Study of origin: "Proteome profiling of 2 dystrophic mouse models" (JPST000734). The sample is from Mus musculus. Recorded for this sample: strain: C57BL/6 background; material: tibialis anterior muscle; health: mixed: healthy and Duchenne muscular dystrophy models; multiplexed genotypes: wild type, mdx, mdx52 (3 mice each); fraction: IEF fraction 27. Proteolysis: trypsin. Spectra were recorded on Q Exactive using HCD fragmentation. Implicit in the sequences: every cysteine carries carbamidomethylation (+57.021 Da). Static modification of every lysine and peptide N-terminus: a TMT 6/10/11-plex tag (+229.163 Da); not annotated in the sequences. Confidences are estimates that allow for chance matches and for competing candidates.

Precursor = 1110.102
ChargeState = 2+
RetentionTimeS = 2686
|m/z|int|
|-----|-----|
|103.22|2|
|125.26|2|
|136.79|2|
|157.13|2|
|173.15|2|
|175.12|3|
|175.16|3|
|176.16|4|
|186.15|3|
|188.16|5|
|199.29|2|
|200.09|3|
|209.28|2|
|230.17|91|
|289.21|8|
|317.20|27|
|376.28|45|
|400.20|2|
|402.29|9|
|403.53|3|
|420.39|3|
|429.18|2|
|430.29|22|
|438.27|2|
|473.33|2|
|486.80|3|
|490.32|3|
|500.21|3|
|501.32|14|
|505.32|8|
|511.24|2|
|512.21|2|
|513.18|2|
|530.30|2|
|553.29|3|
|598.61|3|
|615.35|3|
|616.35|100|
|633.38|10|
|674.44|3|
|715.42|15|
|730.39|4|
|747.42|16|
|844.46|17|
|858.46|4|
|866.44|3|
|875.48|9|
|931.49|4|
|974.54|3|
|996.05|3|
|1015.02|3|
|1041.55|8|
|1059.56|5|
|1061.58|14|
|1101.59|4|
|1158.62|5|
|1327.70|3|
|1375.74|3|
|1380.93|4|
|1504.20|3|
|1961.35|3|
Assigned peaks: 376.28 is y1, 505.32 is y2, 633.38 is y3, 747.42 is y4, 875.48 is y5, 974.54 is y6, 1061.58 is y7, 1375.74 is y10, 317.20 is b1, 430.29 is b2, 501.32 is b3, 616.35 is b4, 715.42 is b5, 844.46 is b6, 931.49 is b7, 1059.56 is b8, 1158.62 is b9, 730.39 is y4-NH3, 858.46 is y5-NH3, 1041.55 is b8-H2O, 1327.70 is b11-NH3, 289.21 is a1, 402.29 is a2, 473.33 is a3, 1101.59 is prec-NH3^2, 500.21 is internal QNQE, 230.17 is tag ion
Peptide call: SLADVESQVSVQNQEK [0.99]
PTMs: only the fixed ones
Calculated monoisotopic mass: 2218.1847 Da
Intensity explained: 83%
Cleavages seen: 15 of 15
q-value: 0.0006
Protein's organism: Mus musculus
Neutral mass: 2218.189 Da
Order taken from the database: none